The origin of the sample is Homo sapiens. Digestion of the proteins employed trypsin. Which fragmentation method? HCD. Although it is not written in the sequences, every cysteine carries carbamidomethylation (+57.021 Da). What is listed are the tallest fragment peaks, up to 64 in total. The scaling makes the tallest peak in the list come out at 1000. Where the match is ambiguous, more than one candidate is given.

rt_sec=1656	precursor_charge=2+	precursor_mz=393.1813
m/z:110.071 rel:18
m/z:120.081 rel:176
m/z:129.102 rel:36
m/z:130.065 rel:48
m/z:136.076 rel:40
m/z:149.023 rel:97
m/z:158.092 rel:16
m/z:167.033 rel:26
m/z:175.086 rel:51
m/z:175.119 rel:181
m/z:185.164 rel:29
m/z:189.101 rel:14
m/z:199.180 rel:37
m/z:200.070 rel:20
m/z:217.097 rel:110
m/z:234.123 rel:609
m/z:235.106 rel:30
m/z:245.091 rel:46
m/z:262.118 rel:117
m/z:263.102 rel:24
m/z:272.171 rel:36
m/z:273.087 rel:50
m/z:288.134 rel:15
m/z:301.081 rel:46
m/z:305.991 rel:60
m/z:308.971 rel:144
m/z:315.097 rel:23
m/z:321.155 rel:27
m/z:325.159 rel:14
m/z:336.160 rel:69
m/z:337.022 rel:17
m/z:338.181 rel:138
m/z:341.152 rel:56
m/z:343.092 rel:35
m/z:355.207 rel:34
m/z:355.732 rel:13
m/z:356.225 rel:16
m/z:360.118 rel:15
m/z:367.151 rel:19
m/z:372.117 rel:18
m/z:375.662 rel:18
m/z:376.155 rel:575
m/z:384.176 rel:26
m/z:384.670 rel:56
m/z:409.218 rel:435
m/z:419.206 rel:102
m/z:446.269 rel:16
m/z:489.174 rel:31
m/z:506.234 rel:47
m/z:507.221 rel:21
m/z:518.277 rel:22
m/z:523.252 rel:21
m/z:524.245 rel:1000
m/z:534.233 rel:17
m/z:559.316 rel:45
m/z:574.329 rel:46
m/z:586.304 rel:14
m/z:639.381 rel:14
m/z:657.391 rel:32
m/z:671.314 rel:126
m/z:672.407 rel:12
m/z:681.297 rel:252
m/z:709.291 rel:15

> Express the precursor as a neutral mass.
First m/z − 1.00728, then × 2: 784.348 Da.

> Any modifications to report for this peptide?
None to report.

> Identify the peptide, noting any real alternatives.
NFDAYR
Confidence: secure
Other candidates: none close

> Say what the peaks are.
524.245 y4, 234.123 a2, 409.218 y3, 175.119 y1, 120.081 immonium F, 338.181 y2, 671.314 y5, 262.118 b2, 336.160 y5 2+, 384.670 prec-NH3 2+, 506.234 y4-H2O, 245.091 b2-NH3, 136.076 immonium Y, 235.106 int(AY), 321.155 y2-NH3, 384.176 prec-H2O 2+, 263.102 int(FD), 507.221 y4-NH3, 158.092 y1-NH3, 360.118 b3-NH3

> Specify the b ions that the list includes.
b2.